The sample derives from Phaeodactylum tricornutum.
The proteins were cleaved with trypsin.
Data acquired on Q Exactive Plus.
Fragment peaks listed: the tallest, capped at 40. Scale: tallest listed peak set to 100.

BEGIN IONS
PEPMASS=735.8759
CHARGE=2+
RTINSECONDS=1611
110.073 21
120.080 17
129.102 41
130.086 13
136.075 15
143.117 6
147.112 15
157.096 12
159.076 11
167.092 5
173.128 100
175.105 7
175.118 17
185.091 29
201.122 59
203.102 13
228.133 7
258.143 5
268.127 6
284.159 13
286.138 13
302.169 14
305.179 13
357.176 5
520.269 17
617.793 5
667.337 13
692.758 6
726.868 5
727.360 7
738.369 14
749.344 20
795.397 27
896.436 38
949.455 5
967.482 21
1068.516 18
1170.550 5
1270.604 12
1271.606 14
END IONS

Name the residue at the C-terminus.
That is lysine (K).

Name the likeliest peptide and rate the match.
TVTTTATGAFSQSAK [high]

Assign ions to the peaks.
{"120.080": "imm(F)", "129.102": "y1-H2O", "130.086": "y1-NH3", "147.112": "y1", "159.076": "int TG", "173.128": "a2", "175.105": "int TT-CO", "185.091": "int TT-H2O", "201.122": "b2", "203.102": "int TT", "284.159": "b3-H2O", "302.169": "b3", "305.179": "y3", "520.269": "y5", "667.337": "y6", "726.868": "parent-H2O++", "727.360": "parent-NH3++", "738.369": "y7", "795.397": "y8", "896.436": "y9", "949.455": "y10-H2O", "967.482": "y10", "1068.516": "y11", "1270.604": "y13", "1271.606": "y13 iso1"}

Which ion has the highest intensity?
What appears at m/z 173.128 is a2, namely the first 2 residues (TV), charge 1+, minus CO.

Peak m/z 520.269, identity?
That's y5 at m/z 520.269, in other words the last 5 residues (SQSAK), charge 1+.

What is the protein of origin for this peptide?
Uncharacterized protein (PHATRDRAFT_46356, B7G0Y3), residues 756 to 770.